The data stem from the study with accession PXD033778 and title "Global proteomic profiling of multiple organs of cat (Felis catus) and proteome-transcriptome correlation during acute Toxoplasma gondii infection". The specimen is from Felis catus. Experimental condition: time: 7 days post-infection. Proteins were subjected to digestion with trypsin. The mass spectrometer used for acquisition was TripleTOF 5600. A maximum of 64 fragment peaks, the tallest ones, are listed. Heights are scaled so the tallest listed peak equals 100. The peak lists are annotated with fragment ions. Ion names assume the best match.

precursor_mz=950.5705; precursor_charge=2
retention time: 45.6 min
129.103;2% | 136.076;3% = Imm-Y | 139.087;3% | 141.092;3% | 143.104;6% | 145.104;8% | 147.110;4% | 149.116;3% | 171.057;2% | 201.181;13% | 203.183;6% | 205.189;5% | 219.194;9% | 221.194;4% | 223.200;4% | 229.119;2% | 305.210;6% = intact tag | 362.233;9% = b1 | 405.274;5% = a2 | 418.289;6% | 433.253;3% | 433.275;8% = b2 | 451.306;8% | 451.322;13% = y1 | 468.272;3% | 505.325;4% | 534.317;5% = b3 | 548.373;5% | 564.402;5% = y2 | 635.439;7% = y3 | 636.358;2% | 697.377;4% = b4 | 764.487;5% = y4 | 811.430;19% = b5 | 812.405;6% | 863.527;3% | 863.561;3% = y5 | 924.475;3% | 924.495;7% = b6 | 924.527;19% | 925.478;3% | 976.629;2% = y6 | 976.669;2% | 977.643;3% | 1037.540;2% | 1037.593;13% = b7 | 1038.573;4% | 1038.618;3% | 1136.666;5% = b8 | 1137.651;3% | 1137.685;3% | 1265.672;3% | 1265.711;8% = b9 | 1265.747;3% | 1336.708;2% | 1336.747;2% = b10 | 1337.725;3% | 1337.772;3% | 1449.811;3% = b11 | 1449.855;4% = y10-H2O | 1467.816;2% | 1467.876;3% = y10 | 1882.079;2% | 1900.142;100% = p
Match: [iTRAQ8plex]-GATYNIIVEALK[iTRAQ8plex]
Confidence: secure
Mods: an iTRAQ 8-plex tag on the N-terminus and an iTRAQ 8-plex tag on K12
Calculated mass: 1899.1291 Da
Share of listed intensity explained: 57%
Bonds covered: 11 of 11
Protein match: Fibronectin (FN1, A0ABI7ZUC0)
Residues: 2255-2266
Taxon: Felis catus